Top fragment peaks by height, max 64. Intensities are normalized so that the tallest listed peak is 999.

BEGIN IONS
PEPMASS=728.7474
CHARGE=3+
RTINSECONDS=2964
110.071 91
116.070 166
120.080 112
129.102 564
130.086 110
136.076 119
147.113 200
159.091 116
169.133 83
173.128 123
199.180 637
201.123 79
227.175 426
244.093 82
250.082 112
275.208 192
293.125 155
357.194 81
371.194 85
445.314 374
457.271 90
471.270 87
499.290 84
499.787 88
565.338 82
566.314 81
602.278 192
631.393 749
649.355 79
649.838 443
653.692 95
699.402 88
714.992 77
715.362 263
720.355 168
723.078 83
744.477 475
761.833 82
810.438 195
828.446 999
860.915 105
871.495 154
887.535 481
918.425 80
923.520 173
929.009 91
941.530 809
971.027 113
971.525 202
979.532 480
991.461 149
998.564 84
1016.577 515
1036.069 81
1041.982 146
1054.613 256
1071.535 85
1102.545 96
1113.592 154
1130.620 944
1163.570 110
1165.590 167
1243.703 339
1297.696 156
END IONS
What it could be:
1) LLTDKGAEILNEE(me)IWGLKK - 0.90
PTMs: methylation on E13 | Theoretical neutral mass: 2183.2202 Da | Mass error: +0.1 ppm | Intensity explained: 75% | Bond coverage: 15 of 18 | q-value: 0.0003 | From protein: Small ribosomal subunit protein bS6 (rpsF, A0A0H5BL28) | Protein positions: 29-47 | Taxon: Prevotella intermedia
Fragment annotation:
y1: 147.113
y2: 275.208
y4: 445.314
y5: 631.393
y6: 744.477
y7: 887.535
y8: 1016.577
y9: 1130.620
y10: 1243.703
y15 2+: 871.495
y16 2+: 929.009
y17 2+: 979.532
y18 2+: 1036.069
b2: 227.175
b7: 699.402
b8: 828.446
b9: 941.530
b9 2+: 471.270
b10: 1054.613
b12: 1297.696
b12 2+: 649.355
y1-H2O: 129.102
y1-NH3: 130.086
y8-H2O: 998.564
y8-H2O 2+: 499.787
y9-NH3: 1113.592
y17-NH3 2+: 971.027
b8-H2O: 810.438
b9-H2O: 923.520
a2: 199.180
prec-NH3 3+: 723.078
internal NE: 244.093
internal IWG: 357.194
internal GAEI: 371.194
Imm-W: 159.091
y17-NH3 2+ iso1: 971.525

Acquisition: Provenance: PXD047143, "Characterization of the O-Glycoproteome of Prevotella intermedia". Taxon: Prevotella intermedia ATCC 25611 = DSM 20706. Sample details: strain: ATCC 25611. The protease here was trypsin. The instrument was Orbitrap Fusion Lumos.